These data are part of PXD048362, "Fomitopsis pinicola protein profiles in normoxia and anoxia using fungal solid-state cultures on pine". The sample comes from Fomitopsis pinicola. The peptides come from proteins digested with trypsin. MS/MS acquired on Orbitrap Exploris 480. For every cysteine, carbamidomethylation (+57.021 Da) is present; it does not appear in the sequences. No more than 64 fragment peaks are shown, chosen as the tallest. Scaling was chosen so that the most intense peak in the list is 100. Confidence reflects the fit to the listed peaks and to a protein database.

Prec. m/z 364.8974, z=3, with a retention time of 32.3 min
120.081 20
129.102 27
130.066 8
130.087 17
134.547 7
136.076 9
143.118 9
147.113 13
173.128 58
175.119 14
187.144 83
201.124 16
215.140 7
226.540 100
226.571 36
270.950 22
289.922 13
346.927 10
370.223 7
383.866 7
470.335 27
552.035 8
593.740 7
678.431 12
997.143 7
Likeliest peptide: TITVAHPLLK (confidence 99%)
Elemental formula: C51H89N13O13
Calculated monoisotopic mass: 1091.6703 Da
Error: +0.1 ppm
Bond coverage: 5 of 9
Measured neutral mass: 1091.670 Da
Assigned peaks:
147.113	y1
187.144	y3^2
470.335	y4
678.431	y6
215.140	b2
129.102	y1-H2O
130.087	y1-NH3